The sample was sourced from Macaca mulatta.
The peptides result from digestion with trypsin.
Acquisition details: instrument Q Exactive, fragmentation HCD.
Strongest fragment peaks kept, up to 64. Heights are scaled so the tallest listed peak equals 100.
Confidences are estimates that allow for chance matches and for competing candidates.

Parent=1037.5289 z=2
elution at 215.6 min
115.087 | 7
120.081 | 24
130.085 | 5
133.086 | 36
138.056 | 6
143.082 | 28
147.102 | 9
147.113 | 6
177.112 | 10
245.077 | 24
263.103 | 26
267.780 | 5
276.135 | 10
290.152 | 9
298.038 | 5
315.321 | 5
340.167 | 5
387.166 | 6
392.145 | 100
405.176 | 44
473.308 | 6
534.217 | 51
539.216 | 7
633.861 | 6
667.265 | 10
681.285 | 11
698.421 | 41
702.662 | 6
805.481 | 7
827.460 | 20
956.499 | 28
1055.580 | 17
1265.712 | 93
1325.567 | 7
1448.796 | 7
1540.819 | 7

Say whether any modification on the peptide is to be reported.
Yes; carbamylation on the N-terminus.

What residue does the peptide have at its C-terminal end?
Lysine, symbol K.

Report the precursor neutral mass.
A neutral mass of 2073.043 Da follows from (m/z − 1.00728) × 2.

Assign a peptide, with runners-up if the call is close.
[Carbamyl]-VFDEFQPLVEEPQNLVK (0.90)

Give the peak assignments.
115.087 (a1), 120.081 (imm(F)), 130.085 (y1-NH3), 143.082 (b1), 147.113 (y1), 245.077 (int. DE), 263.103 (int. FD), 276.135 (int. FQ), 290.152 (b2), 387.166 (b3-H2O), 392.145 (int. FDE), 405.176 (b3), 473.308 (y4), 534.217 (b4), 539.216 (int. FDEF), 681.285 (b5), 698.421 (y6), 827.460 (y7), 956.499 (y8), 1055.580 (y9), 1265.712 (y11), 1540.819 (y13)

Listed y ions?
y1, y4, y6, y7, y8, y9, y11 and y13.

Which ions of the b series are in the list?
b1, b2, b3, b4 and b5.

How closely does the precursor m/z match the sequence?
The calculated m/z comes out at 1037.5282, for an error of +0.7 ppm.